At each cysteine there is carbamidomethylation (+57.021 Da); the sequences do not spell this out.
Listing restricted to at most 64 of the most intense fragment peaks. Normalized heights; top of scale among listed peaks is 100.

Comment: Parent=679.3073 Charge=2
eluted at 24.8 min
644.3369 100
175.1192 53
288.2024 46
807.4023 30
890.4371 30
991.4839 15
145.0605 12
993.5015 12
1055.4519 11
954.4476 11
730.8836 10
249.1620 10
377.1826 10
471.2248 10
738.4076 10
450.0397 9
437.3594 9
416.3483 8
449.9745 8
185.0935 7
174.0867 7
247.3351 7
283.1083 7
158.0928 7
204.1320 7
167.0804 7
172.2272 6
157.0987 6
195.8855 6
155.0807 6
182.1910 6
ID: SGGTTM(ox)YPGLSDR
Estimated probability: 99%
Not ruled out: none
Mods: oxidation on M6; Formula: C55H88N16O22S; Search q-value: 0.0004; Source protein: Actin (MMYC01_205364, A0A175W1E5); Protein positions: 300-312; Protein's organism: Madurella mycetomatis
Fragment ions:
644.3369 100 "y6"
175.1192 53 "y1"
288.2024 46 "none"
807.4023 30 "y7"
890.4371 30 "y8-CH4SO"
991.4839 15 "y9-CH4SO"
145.0605 12 "b2"
993.5015 12 "none"
1055.4519 11 "none"
954.4476 11 "y8"
730.8836 10 "none"
249.1620 10 "none"
377.1826 10 "y3"
471.2248 10 "none"
738.4076 10 "none"
450.0397 9 "none"
437.3594 9 "none"
416.3483 8 "none"
449.9745 8 "none"
185.0935 7 "none"
174.0867 7 "a3"
247.3351 7 "none"
283.1083 7 "none"
158.0928 7 "y1-NH3"
204.1320 7 "none"
167.0804 7 "none"
172.2272 6 "none"
157.0987 6 "none"
195.8855 6 "none"
155.0807 6 "int PG"
182.1910 6 "none"

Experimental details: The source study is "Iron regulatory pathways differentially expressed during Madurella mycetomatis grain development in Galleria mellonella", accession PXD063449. Species of origin: Madurella mycetomatis. The sample: strain: MM55; material: mycelia; treatment: iron limitation; time: 7 days; medium: iron-deplete yeast nitrogen base with glucose and glutamine, pH 6.5; extract: SDS lysate, FASP tryptic digest. The proteins had been digested by trypsin. Acquisition details: instrument Q Exactive, fragmentation HCD.